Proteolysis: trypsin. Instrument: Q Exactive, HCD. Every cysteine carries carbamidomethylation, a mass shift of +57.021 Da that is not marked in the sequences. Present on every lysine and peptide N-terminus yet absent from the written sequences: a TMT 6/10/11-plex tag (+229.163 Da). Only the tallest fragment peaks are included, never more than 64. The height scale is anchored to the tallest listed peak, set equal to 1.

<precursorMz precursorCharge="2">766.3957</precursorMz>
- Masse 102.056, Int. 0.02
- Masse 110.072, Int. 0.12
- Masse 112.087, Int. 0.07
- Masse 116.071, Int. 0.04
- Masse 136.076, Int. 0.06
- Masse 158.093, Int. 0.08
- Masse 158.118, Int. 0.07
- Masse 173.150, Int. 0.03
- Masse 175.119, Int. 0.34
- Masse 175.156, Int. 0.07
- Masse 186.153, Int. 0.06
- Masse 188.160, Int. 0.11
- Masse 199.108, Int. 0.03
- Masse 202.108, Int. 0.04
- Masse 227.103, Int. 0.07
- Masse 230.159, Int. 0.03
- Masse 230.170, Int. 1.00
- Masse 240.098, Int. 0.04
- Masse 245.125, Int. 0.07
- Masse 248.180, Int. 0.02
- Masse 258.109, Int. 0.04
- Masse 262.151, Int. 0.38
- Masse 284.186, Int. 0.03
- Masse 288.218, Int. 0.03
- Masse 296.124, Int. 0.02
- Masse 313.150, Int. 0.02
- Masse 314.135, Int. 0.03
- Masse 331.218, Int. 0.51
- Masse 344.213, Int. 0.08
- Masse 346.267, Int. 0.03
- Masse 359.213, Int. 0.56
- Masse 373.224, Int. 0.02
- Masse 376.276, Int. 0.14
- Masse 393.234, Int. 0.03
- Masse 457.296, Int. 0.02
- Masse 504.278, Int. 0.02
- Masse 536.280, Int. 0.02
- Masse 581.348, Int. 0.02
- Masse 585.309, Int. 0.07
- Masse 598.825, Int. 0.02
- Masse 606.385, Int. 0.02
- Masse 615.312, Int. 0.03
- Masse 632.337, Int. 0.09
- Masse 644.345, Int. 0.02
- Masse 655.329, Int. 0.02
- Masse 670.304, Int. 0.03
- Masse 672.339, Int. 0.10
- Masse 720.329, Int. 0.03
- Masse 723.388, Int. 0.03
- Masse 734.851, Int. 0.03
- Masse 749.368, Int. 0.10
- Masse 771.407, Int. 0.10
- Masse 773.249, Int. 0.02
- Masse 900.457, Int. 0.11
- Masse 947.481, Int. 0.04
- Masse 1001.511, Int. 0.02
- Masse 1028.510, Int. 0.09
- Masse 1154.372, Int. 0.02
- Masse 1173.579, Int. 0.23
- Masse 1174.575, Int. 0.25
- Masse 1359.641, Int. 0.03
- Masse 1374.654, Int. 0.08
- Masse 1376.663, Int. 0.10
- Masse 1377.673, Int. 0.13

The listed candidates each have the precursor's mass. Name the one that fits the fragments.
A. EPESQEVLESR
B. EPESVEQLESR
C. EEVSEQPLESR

Pick B, EPESVEQLESR. Matched b and y ions stand at 9 for A, 12 for B and 6 for C.

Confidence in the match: 0.99
Peak annotations:
102.06 → immonium E
112.09 → immonium R-NH3
158.09 → y1-NH3
175.12 → y1
199.11 → int PE-CO
227.10 → int PE
230.17 → cleaved tag
240.10 → int EQ-H2O
245.13 → y2-NH3
258.11 → int EQ
262.15 → y2
296.12 → int PES-H2O
314.14 → int PES
331.22 → a1
359.21 → b1
504.28 → y4
585.31 → b3
615.31 → y5-NH3
632.34 → y5
644.35 → a4
670.30 → int PESVEQ
672.34 → b4
771.41 → b5
900.46 → b6
947.48 → y8
1028.51 → b7
1173.58 → y10
1174.58 → y10 isotope